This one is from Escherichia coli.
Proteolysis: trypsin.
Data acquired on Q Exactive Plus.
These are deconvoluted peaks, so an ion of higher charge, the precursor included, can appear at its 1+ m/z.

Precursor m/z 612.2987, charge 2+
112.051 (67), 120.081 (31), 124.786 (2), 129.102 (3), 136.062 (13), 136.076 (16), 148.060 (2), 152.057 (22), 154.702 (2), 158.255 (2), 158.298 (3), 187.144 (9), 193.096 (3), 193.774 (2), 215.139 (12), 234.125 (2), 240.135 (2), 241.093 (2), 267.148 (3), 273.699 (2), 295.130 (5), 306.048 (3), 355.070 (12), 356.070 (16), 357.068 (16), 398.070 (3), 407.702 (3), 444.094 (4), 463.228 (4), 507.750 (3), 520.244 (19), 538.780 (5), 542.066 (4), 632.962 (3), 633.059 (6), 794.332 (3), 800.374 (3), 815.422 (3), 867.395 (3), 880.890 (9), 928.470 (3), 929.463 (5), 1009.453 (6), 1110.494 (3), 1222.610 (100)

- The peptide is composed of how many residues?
  10 amino acid residues.

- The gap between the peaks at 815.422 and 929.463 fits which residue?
  The match is asparagine (N): gap 114.041, residue mass 114.043.

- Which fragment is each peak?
  m/z 120.081: imm. F
m/z 148.060: y1
m/z 187.144: a2
m/z 215.139: b2
m/z 295.130: y2
m/z 538.780: b9++
m/z 815.422: b7
m/z 929.463: b8
m/z 1009.453: y8
m/z 1110.494: y9

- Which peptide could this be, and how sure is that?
  ITEKTNQNFE - very strong, 99%

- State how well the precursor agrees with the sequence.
  The calculated value is m/z 612.2988, and the resulting error is -0.1 ppm.

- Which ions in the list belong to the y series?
  y1, y2, y8 and y9.

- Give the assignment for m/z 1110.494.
  The annotation at m/z 1110.494 is y9, which stands for the last 9 residues (TEKTNQNFE), charge 1+.

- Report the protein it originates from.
  Cell division protein ZapA (zapA, P0ADS4), residues 100 to 109.